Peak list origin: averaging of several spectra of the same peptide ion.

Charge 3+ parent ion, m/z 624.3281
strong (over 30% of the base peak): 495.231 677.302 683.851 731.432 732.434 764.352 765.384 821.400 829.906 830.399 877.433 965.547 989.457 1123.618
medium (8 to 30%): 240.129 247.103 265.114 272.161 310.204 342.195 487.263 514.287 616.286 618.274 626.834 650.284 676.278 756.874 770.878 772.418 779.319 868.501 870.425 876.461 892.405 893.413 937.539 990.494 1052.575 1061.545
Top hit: IVEYNEASPHPFINLK (very high, 99%)
Elemental formula: C87H131N21O25
Backbone bonds with an ion: 9 of 15
Residues the ladder does not order: I1-V2, P11-K16
Fragment ions:
731.432  y6
868.501  y7
965.547  y8
1052.575  y9
1123.618  y10
626.834  y11^2
683.851  y12^2
765.384  y13^2
829.906  y14^2
342.195  b3
756.874  y13-NH3^2
821.400  y14-NH3^2
870.425  y15-H2O^2
830.399  y14^2 M+1

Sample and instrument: The sample is from Zea mays. Fragmentation | CID.